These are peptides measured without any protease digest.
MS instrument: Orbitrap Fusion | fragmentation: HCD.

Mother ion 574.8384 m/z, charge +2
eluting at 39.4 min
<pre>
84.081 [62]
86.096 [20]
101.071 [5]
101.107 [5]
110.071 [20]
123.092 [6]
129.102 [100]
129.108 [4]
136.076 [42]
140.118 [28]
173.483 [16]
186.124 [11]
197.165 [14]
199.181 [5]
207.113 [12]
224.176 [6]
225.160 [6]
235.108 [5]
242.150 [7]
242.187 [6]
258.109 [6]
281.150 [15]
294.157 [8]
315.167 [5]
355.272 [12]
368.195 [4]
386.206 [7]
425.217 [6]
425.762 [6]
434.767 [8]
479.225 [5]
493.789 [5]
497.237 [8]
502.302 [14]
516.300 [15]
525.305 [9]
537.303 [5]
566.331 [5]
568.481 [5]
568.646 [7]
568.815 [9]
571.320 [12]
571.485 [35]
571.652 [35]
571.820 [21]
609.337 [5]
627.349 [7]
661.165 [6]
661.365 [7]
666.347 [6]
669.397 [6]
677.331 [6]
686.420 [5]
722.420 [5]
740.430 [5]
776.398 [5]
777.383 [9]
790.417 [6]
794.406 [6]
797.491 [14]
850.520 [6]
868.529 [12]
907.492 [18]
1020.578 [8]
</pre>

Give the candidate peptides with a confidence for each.
KLIQEGKAYV (near certain, 99%)

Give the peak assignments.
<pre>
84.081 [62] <immonium K-NH3>
86.096 [20] <immonium L/I>
101.071 [5] <immonium Q>
101.107 [5] <a1>
110.071 [20] <?>
123.092 [6] <?>
129.102 [100] <?>
129.108 [4] <?>
136.076 [42] <immonium Y>
140.118 [28] <?>
173.483 [16] <?>
186.124 [11] <?>
197.165 [14] <?>
199.181 [5] <?>
207.113 [12] <?>
224.176 [6] <b2-H2O>
225.160 [6] <b2-NH3>
235.108 [5] <?>
242.150 [7] <?>
242.187 [6] <b2>
258.109 [6] <?>
281.150 [15] <y2>
294.157 [8] <?>
315.167 [5] <int EGK>
355.272 [12] <b3>
368.195 [4] <?>
386.206 [7] <int EGKA>
425.217 [6] <?>
425.762 [6] <b8-H2O++>
434.767 [8] <b8++>
479.225 [5] <?>
493.789 [5] <?>
497.237 [8] <?>
502.302 [14] <?>
516.300 [15] <b9++>
525.305 [9] <?>
537.303 [5] <y5>
566.331 [5] <precursor-NH3++>
568.481 [5] <?>
568.646 [7] <?>
568.815 [9] <?>
571.320 [12] <?>
571.485 [35] <?>
571.652 [35] <?>
571.820 [21] <?>
609.337 [5] <?>
627.349 [7] <?>
661.165 [6] <?>
661.365 [7] <?>
666.347 [6] <y6>
669.397 [6] <b6>
677.331 [6] <?>
686.420 [5] <?>
722.420 [5] <?>
740.430 [5] <?>
776.398 [5] <y7-H2O>
777.383 [9] <y7-NH3>
790.417 [6] <?>
794.406 [6] <y7>
797.491 [14] <b7>
850.520 [6] <b8-H2O>
868.529 [12] <b8>
907.492 [18] <y8>
1020.578 [8] <y9>
</pre>

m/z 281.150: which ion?
The ion y2 gives the peak at m/z 281.150; it corresponds to the last 2 residues (YV), charge 1+.

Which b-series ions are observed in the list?
b2, b3, b6, b7, b8 and b9.

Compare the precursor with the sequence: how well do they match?
Computed m/z 574.8373, giving +1.9 ppm error.